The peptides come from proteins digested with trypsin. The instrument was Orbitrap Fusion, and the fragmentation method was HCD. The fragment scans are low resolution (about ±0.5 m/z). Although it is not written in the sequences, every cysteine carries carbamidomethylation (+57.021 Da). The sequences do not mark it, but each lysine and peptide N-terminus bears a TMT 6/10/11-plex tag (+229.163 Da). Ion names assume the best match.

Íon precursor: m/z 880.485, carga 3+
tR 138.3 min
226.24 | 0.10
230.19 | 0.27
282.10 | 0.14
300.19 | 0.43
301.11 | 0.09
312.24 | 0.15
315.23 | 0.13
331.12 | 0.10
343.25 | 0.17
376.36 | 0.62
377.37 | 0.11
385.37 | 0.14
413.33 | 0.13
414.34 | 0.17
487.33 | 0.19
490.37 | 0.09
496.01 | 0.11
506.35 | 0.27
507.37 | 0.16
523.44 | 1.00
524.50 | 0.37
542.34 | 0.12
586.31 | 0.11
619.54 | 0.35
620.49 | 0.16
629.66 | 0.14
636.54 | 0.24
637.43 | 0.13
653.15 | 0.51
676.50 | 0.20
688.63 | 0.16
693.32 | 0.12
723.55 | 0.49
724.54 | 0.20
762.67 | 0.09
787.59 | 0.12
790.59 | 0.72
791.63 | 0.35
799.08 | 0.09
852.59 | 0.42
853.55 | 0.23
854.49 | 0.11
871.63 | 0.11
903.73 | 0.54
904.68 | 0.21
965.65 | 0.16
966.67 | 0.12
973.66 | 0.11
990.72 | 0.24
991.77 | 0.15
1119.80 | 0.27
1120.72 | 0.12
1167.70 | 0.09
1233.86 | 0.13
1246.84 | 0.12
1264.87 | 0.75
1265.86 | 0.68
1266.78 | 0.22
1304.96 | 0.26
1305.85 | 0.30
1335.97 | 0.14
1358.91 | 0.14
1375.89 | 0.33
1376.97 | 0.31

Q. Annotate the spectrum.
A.
376.36 y1
523.44 y2
636.54 y3
723.55 y4
852.59 y5
965.65 y6
1167.70 y8
1264.87 y9
1335.97 y10
343.25 b1
506.35 b2
619.54 b3
676.50 b4
790.59 b5
903.73 b6
990.72 b7
1119.80 b8
1233.86 b9
1304.96 b10
653.15 b10++
1375.89 b11
688.63 b11++
1246.84 y9-H2O
973.66 b7-NH3 or y16-H2O++
377.37 y1 iso1
524.50 y2 iso1
620.49 b3 iso1
724.54 y4 iso1
791.63 b5 iso1
853.55 y5 iso1
904.68 b6 iso1
966.67 y6 iso1
991.77 b7 iso1
1120.72 b8 iso1
1265.86 y9 iso1
1376.97 b11 iso1

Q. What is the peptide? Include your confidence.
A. LYIGNLSENAAPSDLESIFK
Estimated probability: 0.99
Next best: nothing close

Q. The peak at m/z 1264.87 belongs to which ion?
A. The peak at m/z 1264.87 is assigned to y9, which represents the last 9 residues (PSDLESIFK), charge 1+.

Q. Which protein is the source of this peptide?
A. Insulin-like growth factor 2 mRNA-binding protein 3 (IGF2BP3, O00425), residues 4 to 23.

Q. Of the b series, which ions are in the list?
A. b1, b2, b3, b4, b5, b6, b7, b8, b9, b10 and b11.

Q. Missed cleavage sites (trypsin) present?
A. The peptide contains none.